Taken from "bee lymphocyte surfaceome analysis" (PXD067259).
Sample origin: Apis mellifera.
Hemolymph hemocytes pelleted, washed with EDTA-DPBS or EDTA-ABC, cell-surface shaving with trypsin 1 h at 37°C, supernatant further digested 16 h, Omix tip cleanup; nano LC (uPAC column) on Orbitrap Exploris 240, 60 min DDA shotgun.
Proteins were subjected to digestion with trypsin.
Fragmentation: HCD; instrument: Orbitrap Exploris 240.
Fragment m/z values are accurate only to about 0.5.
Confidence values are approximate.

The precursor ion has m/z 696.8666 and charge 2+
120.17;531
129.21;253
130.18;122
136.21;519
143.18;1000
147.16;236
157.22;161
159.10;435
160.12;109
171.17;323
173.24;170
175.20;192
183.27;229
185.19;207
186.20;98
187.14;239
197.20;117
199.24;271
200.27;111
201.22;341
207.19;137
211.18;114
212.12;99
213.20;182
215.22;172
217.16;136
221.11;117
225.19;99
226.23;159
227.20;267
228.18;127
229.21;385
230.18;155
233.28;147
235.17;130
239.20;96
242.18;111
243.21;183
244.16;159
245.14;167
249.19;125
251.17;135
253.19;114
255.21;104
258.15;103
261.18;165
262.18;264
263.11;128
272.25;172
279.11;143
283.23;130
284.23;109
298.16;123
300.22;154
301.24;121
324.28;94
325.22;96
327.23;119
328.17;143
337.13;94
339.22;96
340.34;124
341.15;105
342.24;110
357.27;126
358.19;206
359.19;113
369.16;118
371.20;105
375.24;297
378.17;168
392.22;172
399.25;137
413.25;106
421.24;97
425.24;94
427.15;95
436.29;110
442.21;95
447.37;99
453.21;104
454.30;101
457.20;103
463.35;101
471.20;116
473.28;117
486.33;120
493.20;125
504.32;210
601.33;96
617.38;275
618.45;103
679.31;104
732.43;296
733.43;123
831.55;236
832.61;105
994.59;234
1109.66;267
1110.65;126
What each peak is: {"147.16": "y1 +K", "262.18": "y2 +D", "375.24": "y3 +L", "504.32": "y4 +E", "617.38": "y5 +L", "732.43": "y6 +D", "831.55": "y7 +V", "994.59": "y8 +Y", "1109.66": "y9 +D", "171.17": "b2 +GI", "284.23": "b3 +L", "399.25": "b4 +D", "245.14": "y2-NH3", "357.27": "y3-H2O", "486.33": "y4-H2O", "143.18": "a2", "136.21": "imm. Y", "618.45": "y5 13C", "733.43": "y6 13C", "832.61": "y7 13C", "1110.65": "y9 13C"}
Peptide call: GILDYVDLELDK
How sure: confident
PTMs: none | Bonds covered: 10 of 11 | Residues whose order the peaks leave open: G1-I2